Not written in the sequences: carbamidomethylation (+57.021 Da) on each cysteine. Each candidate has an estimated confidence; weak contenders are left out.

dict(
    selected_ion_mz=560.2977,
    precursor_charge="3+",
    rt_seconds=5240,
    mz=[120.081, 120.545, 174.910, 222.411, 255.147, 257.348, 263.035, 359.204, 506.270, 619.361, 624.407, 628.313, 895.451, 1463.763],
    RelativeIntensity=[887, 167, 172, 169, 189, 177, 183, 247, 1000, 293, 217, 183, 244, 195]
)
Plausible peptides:
1) SNLGGLLEEFIFSPR, fairly confident, 90%
Elemental formula: C77H119N19O23
Calculated monoisotopic mass: 1677.8726 Da
Share of listed intensity explained: 66%
Bond coverage: 4 of 14
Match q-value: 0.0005
Protein: aspartyl aminopeptidase (ASPBRDRAFT_116002, A0A1L9UVG8)
Location: 258-272
Species: Aspergillus brasiliensis
Residues whose order the peaks leave open: S1-E8, E9-F10, S13-R15
Peak labels: Imm-F = 120.081, y2-NH3 = 255.147, y3 = 359.204, y4 = 506.270, y5 = 619.361, y7 = 895.451

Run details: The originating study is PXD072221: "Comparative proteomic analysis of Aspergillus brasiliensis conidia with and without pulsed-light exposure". Taxonomy: Aspergillus brasiliensis CBS 101740. Sample details: strain: CBS 101740; material: conidia; treatment: untreated control; dose: 0 J/cm2. Digestion: trypsin. The instrument was Q Exactive HF.